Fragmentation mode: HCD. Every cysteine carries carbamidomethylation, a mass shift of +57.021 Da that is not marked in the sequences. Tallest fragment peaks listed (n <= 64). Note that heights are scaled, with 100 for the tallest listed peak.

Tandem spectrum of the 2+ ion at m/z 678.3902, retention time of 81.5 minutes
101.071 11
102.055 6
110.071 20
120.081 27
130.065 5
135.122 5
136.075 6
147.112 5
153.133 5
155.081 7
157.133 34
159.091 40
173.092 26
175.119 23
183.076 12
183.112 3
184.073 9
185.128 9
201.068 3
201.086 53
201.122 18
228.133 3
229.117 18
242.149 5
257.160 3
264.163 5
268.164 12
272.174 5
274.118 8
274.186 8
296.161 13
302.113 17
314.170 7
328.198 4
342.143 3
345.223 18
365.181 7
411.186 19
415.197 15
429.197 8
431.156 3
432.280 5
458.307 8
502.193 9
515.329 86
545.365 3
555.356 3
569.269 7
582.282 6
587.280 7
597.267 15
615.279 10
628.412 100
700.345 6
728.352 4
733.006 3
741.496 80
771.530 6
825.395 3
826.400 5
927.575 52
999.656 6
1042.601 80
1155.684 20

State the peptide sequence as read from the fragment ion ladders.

The precursor at m/z 678.3902, charge 2+, has a neutral mass of 1354.766 Da.

From the C-terminus, the y series, with water plus one proton (19.018) as its origin:
y1 175.119: +156.101 = R
y2 274.186: +99.067 = V
y3 345.223: +71.037 = A
y4 458.307: +113.084 = L/I
y5 515.329: +57.022 = G
y6 628.412: +113.083 = L/I
y7 741.496: +113.084 = L/I
y8 927.575: +186.079 = W
y9 1042.601: +115.026 = D
y10 1155.684: +113.083 = L/I
From the last y ion to the whole peptide (MH+): 200.09 = perhaps A + E (order unknown)

Reading the b ions from the N-terminus, with a proton (1.007) as the start:
b2 201.086: +200.079 = perhaps A + E (order unknown)
b3 314.170: +113.084 = L/I
b4 429.197: +115.027 = D
b5 615.279: +186.082 = W
b6 728.352: +113.073 = L/I

What the steps support is [200.079]LDWLLGLAVR; they leave the rest open. Mass does not tell L from I, so L stands for either.

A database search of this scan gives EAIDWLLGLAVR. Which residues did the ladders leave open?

200.079: EA, 200.080 by calculation
The peptide's calculated mass is 1354.761 Da.

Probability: 0.99
Peaks accounted for:
m/z 175.12: y1
m/z 274.19: y2
m/z 345.22: y3
m/z 458.31: y4
m/z 515.33: y5
m/z 628.41: y6
m/z 741.50: y7
m/z 927.58: y8
m/z 1042.60: y9
m/z 1155.68: y10
m/z 201.09: b2
m/z 314.17: b3
m/z 429.20: b4
m/z 615.28: b5
m/z 728.35: b6
m/z 257.16: y2-17
m/z 328.20: y3-17
m/z 183.08: b2-18
m/z 296.16: b3-18
m/z 411.19: b4-18
m/z 597.27: b5-18
m/z 102.06: a1
m/z 173.09: a2
m/z 587.28: a5
m/z 157.13: int. AI-28
m/z 185.13: int. AI
m/z 201.12: int. ID-28
m/z 229.12: int. ID
m/z 242.15: int. GLA
m/z 274.12: int. DW-28
m/z 302.11: int. DW
m/z 415.20: int. IDW
m/z 159.09: imm. W